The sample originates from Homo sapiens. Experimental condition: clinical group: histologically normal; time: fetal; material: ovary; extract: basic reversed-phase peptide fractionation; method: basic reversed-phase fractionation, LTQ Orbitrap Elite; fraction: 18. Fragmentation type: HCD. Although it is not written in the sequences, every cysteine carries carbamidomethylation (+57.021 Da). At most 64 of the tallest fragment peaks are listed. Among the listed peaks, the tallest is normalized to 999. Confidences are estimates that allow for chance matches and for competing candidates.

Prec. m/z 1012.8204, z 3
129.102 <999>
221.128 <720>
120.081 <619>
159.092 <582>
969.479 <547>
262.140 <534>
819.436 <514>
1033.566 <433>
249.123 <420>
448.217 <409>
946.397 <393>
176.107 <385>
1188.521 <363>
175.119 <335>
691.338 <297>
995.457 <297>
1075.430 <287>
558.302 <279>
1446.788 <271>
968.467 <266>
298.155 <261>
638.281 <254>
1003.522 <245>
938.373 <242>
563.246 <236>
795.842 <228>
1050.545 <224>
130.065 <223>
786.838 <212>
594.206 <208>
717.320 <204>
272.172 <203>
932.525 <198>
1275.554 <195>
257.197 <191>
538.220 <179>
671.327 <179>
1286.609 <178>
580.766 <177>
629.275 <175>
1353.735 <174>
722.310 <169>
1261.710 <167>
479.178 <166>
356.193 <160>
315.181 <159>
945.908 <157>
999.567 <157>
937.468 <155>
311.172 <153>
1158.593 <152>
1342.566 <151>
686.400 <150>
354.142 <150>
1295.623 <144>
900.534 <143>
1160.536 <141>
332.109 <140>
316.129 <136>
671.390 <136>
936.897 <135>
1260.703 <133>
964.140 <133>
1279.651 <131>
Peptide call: FTDDDKTDHLSWEWNLTIKKDWKD
Probability correct: 99%
Could also be: none
Mods: none
Elemental formula: C138H198N34O44
Calculated monoisotopic mass: 3035.4301 Da
Mass error: +3.0 ppm
Protein's organism: Homo sapiens
Precursor neutral mass: 3035.439 Da
Residues whose order the peaks leave open: F1-T2, T7-D8, W12-E13, K23-D24
What each peak is:
ion	m/z
y2	262.140
y3	448.217
y4	563.246
y5	691.338
y6	819.436
y7	932.525
y8	1033.566
y10	1260.703
y11	1446.788
y20^2	1279.651
b2	249.123
b4	479.178
b5	594.206
b6	722.310
b8	938.373
b9	1075.430
b9^2	538.220
b10	1188.521
b11	1275.554
b11^2	638.281
b13^2	795.842
b15^2	945.908
b11-H2O^2	629.275
b13-H2O^2	786.838
b15-H2O^2	936.897
b21-NH3^2	1286.609
a2	221.128
int. KK	257.197
int. WK	315.181
int. WE	316.129
int. TDD	332.109
int. TDH	354.142
int. KKDW	558.302
imm(F)	120.081
imm(W)	159.092
y10 isotope	1261.710